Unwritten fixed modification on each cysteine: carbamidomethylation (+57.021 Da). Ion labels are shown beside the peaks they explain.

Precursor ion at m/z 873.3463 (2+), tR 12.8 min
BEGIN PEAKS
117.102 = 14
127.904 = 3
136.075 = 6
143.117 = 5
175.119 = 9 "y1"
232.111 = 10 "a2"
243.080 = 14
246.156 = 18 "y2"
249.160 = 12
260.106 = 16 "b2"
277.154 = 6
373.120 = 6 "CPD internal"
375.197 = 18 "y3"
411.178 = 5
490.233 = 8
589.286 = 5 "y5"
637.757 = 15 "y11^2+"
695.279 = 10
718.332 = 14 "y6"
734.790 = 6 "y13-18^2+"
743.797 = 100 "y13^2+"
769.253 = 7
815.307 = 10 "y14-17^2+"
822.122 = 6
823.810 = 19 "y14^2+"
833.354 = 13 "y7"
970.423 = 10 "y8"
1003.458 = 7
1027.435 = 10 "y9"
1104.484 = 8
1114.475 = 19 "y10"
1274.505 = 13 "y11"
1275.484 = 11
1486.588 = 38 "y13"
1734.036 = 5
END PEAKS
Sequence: VCPDCSGHDEVDEAR
Estimated confidence: confident, 99%
Molecular formula: C67H104N22O29S2
Calculated mass: 1744.6781 Da
Bond coverage: 12 of 14
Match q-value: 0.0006
From protein: MSHA biogenesis protein MshE (VC_0405, Q9KUV7)
Order not shown by the fragments: P3-D4, V11-D12

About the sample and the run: The sample originates from Vibrio cholerae O1 biovar El Tor str. N16961. Sample conditions: strain: N16961; material: membrane fraction; fraction: gel band 10. Proteins were digested with trypsin. MS/MS acquired on Orbitrap Fusion Lumos.